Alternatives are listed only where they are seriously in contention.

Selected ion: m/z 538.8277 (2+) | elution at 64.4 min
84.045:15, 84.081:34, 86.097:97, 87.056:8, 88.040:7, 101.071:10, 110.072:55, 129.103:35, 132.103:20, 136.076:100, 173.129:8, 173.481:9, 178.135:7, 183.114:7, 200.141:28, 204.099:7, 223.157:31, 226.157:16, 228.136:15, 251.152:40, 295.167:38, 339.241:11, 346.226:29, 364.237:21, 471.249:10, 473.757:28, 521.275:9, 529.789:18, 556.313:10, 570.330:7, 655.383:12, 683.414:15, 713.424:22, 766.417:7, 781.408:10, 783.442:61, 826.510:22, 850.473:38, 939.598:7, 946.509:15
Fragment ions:
y1: 132.10
y6: 713.42
y7: 826.51
y8: 939.60
b2: 251.15
b3: 364.24
y4-NH3: 471.25
b3-H2O: 346.23
a2: 223.16
int(LPK): 339.24
imm. E-H2O: 84.05
imm. K-NH3: 84.08
imm. L/I: 86.10
imm. N: 87.06
imm. H: 110.07
Suggested sequence: HLLPKIENL
Assignment confidence: 95%
Formula: C50H85N13O13; Calculated monoisotopic mass: 1075.6390 Da; Precursor error: +1.7 ppm; Explained intensity: 45%; Cleavages seen: 4 of 8; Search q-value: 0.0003; From protein: Sacsin (SACS, Q9NZJ4); Organism: Homo sapiens; Precursor neutral mass: 1075.641 Da; Residues the ladder does not order: P4-N8
Probably co-isolated: NLKEGLQYL (2+, m/z 539.30): b2 228.14, y2 295.17, b6 655.38, b7 783.44, y7 850.47, b8 946.51

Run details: Sampled organism(s): Homo sapiens. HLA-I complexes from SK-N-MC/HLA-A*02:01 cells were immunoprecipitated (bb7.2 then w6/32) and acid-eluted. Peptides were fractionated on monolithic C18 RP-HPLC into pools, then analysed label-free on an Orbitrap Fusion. Recorded for this sample: run type: fraction series; strain: SK-N-MC expressing HLA-A*02:01; material: cells; health: Ewing sarcoma; treatment: interferon gamma; dose: 100 IU/mL; time: 24 h; extract: HLA class I peptides (bb7.2 immunoprecipitation); fraction: 3. The peptides under study were measured in the absence of a protease digestion step. MS2 spectra: HCD, acquired on Orbitrap Fusion.